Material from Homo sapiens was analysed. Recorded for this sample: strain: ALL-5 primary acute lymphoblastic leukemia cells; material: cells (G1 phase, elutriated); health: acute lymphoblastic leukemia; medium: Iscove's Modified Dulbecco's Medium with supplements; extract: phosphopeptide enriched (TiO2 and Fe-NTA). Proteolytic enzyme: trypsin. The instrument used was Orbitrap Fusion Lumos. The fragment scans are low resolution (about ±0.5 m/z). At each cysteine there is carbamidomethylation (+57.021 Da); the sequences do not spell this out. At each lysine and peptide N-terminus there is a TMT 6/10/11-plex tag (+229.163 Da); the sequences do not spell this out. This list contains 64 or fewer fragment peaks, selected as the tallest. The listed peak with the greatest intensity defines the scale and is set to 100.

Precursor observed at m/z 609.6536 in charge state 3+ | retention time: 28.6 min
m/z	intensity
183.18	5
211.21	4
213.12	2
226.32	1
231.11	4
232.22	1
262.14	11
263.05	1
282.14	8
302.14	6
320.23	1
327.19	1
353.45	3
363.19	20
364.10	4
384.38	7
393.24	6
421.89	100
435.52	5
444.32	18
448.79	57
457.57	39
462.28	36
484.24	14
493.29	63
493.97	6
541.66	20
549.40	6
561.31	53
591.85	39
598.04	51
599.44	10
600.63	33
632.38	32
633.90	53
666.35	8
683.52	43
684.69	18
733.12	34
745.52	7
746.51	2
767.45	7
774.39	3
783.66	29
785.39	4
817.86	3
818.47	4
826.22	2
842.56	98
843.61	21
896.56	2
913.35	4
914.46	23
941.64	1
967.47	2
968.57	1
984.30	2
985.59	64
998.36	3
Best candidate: SS[+79.9663]TVTEAPIAVVTSR
Conf.: 0.65
Alternative assignments: S[+79.9663]STVTEAPIAVVTSR (0.25); SST[+79.9663]VTEAPIAVVTSR (0.05)
Too few site-determining ions to place the modification firmly.
Protein match: Serine/threonine-protein kinase Nek9 (NEK9, Q8TD19)
Residues: 331-345
What each peak is, taking the likeliest candidate: 262.14: y2 | 363.19: y3 | 462.28: y4 | 561.31: y5 | 632.38: y6 | 745.52: y7 | 842.56: y8 | 421.89: y8 2+ | 457.57: y9 2+ | 484.24: b2 | 785.39: b5 | 914.46: b6 | 985.59: b7 | 493.29: b7 2+ | 541.66: b8 2+ | 633.90: b10 2+ | 683.52: b11 2+ | 733.12: b12 2+ | 783.66: b13 2+ | 666.35: b4-H2O | 767.45: b5-H2O | 967.47: b7-H2O | 549.40: b9-H3PO4 2+ | 774.39: b13-H2O 2+ | 444.32: y4-H2O or b7-H3PO4 2+ | 364.10: y3 13C | 746.51: y7 13C | 843.61: y8 13C | 968.57: b7-H2O 13C